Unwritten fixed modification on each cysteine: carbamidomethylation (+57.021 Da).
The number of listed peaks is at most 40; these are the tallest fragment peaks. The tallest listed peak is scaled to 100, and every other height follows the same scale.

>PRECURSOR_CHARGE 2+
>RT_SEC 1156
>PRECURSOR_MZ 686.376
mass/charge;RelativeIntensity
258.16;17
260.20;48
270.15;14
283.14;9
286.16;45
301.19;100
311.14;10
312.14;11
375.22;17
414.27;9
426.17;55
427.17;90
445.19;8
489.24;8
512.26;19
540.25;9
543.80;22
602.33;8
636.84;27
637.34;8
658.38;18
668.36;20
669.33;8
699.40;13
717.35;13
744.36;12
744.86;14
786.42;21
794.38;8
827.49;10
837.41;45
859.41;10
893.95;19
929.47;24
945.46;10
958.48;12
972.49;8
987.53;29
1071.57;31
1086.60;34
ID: VWVCKGEVLPGK [very strong]
Elemental formula: C63H102N16O16S | Monoisotopic mass: 1370.7380 Da | Cleavages seen: 8 of 11 | Protein match: Small ribosomal subunit protein uS3 (rpsC, Q1D769) | Position in protein: 199-210 | Neutral mass: 1370.737 Da
Marked peaks:
258.16,a2
286.16,b2
301.19,y3
414.27,y4
543.80,y10^2
636.84,y11^2
699.40,y7
827.49,y8
859.41,b7
958.48,b8
987.53,y9
1071.57,b9
1086.60,y10

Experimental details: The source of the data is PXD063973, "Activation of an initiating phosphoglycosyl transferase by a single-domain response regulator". Organism(s): Myxococcus xanthus DK 1622. Sample details: strain: DK1622 background; material: cells. Proteins were proteolysed with trypsin. Fragmentation was carried out by HCD, with Orbitrap Exploris 480 as the instrument.